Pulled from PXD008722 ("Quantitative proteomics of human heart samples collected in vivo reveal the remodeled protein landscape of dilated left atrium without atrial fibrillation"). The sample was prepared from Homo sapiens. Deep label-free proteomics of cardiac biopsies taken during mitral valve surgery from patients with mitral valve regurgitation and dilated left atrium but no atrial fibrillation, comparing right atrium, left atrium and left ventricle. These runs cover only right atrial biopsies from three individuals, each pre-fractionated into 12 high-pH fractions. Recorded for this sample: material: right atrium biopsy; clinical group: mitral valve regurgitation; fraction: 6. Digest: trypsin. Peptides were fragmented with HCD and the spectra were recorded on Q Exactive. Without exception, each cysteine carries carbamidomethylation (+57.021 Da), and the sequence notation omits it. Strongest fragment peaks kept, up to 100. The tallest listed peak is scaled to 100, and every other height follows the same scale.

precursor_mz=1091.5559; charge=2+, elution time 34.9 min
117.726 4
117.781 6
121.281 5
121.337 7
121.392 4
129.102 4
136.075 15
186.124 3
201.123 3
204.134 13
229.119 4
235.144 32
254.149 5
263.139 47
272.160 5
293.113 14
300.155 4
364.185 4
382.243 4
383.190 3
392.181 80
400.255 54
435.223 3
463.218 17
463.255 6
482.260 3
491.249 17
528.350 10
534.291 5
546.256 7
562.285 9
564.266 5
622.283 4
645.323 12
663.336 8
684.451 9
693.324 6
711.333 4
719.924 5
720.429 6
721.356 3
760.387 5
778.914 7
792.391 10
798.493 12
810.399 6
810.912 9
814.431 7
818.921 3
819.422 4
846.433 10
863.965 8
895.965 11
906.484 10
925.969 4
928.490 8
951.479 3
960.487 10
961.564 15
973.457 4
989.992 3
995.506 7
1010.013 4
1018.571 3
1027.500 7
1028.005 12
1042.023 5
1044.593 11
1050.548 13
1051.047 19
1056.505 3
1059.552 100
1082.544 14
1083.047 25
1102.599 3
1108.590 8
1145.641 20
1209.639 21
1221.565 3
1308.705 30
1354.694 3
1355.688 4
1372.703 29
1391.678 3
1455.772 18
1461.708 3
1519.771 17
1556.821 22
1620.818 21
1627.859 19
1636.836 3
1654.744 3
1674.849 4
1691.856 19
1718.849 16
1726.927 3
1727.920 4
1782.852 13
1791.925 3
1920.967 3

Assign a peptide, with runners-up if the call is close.
VYEVATFYTM[+15.9949]YNRKPVGK (very high, 99%)

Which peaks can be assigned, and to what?
y1-H2O at 129.102 | Y immonium at 136.075 | y2-H2O at 186.124 | internal EV-CO at 201.123 | y2 at 204.134 | internal EV at 229.119 | a2 at 235.144 | internal PVG at 254.149 | b2 at 263.139 | internal VAT at 272.160 | internal YE at 293.113 | internal EVA at 300.155 | a3 at 364.185 | y4-H2O at 382.243 | b3 at 392.181 | y4 at 400.255 | internal YEVA at 463.218 | a4 at 463.255 | b4 at 491.249 | y5 at 528.350 | a5 at 534.291 | b5 at 562.285 | b6-H2O at 645.323 | b6 at 663.336 | y6 at 684.451 | y12++ at 760.387 | y13-CH4SO++ at 778.914 | b7-H2O at 792.391 | y7 at 798.493 | b7 at 810.399 | y13++ at 810.912 | y14-CH4SO++ at 814.431 | y14++ at 846.433 | y15-CH4SO++ at 863.965 | y15++ at 895.965 | y16-CH4SO++ at 928.490 | y16-H2O++ at 951.479 | y16++ at 960.487 | y8 at 961.564 | b8 at 973.457 | b16++ at 989.992 | y17-CH4SO++ at 1010.013 | y17++ at 1042.023 | y9-CH4SO at 1044.593 | b9-H2O at 1056.505 | p-CH4SO++ at 1059.552 | p-H2O++ at 1082.544 | p-NH3++ at 1083.047 | y9 at 1108.590 | y10-CH4SO at 1145.641 | y10 at 1209.639 | y11-CH4SO at 1308.705 | y11-H2O at 1354.694 | y11-H2O isotope at 1355.688 | y11 at 1372.703 | y12-CH4SO at 1455.772 | y12 at 1519.771 | y13-CH4SO at 1556.821 | y13 at 1620.818 | y14-CH4SO at 1627.859 | b13 at 1654.744 | y14 at 1691.856 | b14-CH4SO at 1718.849 | y15-CH4SO at 1726.927 | y15-CH4SO isotope at 1727.920 | b14 at 1782.852

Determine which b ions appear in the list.
b2, b3, b4, b5, b6, b7, b8, b13, b14 and b16.

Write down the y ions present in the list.
y2, y4, y5, y6, y7, y8, y9, y10, y11, y12, y13, y14, y15, y16 and y17.

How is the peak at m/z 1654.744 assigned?
The annotation at m/z 1654.744 is b13, which stands for the first 13 residues (VYEVATFYTMYNR), charge 1+.